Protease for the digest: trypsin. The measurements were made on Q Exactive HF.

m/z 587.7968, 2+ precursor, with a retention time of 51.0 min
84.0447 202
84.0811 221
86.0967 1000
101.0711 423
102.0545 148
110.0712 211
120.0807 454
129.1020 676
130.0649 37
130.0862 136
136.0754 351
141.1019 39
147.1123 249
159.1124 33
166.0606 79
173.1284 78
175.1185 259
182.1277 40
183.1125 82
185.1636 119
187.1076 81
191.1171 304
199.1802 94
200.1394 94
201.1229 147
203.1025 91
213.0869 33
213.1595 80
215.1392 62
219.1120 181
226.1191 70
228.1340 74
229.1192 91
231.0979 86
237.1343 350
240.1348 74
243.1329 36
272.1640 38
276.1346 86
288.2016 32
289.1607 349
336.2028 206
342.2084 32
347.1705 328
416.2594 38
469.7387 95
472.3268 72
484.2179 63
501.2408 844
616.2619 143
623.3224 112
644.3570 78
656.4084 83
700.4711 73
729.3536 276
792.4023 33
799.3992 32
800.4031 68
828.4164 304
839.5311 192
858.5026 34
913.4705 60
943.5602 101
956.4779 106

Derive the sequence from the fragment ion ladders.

At charge 2+, a precursor m/z of 587.7968 gives a neutral mass of 1173.579 Da.

y ladder, read from the C-terminal end, beginning with water plus a proton (19.018):
y1 175.1185: +156.1007 = R
y2 289.1607: +114.0422 = N
y4 501.2408: +212.0801 = a gap that fits D + P (order open)
y5 616.2619: +115.0211 = D
y6 729.3536: +113.0917 = L/I
y7 828.4164: +99.0628 = V
y8 956.4779: +128.0615 = Q
Delta (MH+ - last y): 218.11 = a gap that fits A + F (order open)

The b series goes from the N-terminus, and its starting value is a proton (1.007):
b2 219.1120: +218.1047 = a gap that fits A + F (order open)
b3 347.1705: +128.0585 = Q

Partial sequence: [218.1047]QVLD[212.0801]NR. L stands for leucine or isoleucine, which have the same mass.

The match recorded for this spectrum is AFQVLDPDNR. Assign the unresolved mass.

218.1047 Da is AF, whose residues add up to 218.106.
212.0801 Da is PD, whose residues add up to 212.080.
The whole peptide comes to 1173.578 Da, against 1173.579 measured.

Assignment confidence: 99%
Matched peaks: 84.0447 = imm(Q-NH3) | 86.0967 = imm(L/I) | 101.0711 = imm(Q) | 120.0807 = imm(F) | 175.1185 = y1 | 185.1636 = int. VL-CO | 191.1171 = a2 | 200.1394 = int. QV-CO | 201.1229 = int. LD-CO | 213.0869 = int. DP | 213.1595 = int. VL | 219.1120 = b2 | 228.1340 = int. QV | 229.1192 = int. LD | 276.1346 = int. FQ | 289.1607 = y2 | 347.1705 = b3 | 469.7387 = y8-H2O++ | 484.2179 = y4-NH3 | 501.2408 = y4 | 616.2619 = y5 | 729.3536 = y6 | 828.4164 = y7 | 956.4779 = y8